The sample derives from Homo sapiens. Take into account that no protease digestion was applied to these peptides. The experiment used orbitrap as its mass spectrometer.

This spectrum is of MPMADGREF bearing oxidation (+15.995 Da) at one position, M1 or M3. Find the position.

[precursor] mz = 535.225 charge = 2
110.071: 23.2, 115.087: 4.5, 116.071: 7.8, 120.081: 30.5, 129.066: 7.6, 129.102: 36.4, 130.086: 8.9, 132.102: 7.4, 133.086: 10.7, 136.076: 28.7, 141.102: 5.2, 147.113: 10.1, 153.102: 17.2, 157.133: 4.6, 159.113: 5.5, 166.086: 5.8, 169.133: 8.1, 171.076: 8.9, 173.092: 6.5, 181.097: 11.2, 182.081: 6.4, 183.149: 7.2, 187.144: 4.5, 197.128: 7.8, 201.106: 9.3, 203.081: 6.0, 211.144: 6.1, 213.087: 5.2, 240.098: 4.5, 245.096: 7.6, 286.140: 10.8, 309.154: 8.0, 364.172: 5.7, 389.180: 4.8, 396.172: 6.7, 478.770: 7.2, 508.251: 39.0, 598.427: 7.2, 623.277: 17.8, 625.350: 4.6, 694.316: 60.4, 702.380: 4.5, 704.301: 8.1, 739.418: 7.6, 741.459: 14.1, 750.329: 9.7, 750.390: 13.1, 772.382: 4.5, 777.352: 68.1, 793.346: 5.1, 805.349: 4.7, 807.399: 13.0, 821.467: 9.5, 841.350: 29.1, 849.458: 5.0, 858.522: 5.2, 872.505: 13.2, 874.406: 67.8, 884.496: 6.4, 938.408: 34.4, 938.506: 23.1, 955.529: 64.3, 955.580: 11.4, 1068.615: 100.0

The modification resides on M3; written in full, MPM[Oxidation]ADGREF. A fit to y7 at 841.350 and y8 at 938.408 is obtained with M3 and not with M1.

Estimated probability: 98%
Peak identities: 166.086 y1, 508.251 y4, 623.277 y5, 694.316 y6, 841.350 y7, 938.408 y8, 777.352 y7-CH4SO, 874.406 y8-CH4SO, 201.106 a2, 120.081 F immonium